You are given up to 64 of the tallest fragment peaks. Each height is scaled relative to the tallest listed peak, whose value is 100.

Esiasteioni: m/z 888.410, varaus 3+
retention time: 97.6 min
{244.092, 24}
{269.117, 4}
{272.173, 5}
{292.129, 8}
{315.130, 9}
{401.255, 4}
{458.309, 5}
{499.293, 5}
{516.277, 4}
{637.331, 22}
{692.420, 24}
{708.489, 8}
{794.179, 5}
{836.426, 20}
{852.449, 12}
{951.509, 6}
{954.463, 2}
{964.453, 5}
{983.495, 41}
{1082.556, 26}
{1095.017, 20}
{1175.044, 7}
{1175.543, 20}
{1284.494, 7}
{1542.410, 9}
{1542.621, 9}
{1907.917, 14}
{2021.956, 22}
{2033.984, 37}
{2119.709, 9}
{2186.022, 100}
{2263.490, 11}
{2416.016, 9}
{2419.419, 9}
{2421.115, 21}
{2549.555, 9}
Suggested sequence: DGAAYYDFSAEAVANLFSSYINPR plus a sodium ion in place of a proton (+21.982 Da), site not determined
P(correct): 40%
Not ruled out: none in contention
Observed mass: 2662.208 Da
Annotated peaks: 244.092 (b3), 272.173 (y2), 315.130 (b4), 499.293 (y4), 836.426 (y7), 954.463 (y17^2), 983.495 (y8), 1175.044 (y20^2), 1907.917 (y17), 2186.022 (y19)

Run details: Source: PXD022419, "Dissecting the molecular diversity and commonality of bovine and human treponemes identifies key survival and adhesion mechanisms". The sample: organism: Treponema phagedenis; material: cell pellet. Proteins were subjected to digestion with trypsin. Instrument for these spectra: Q Exactive.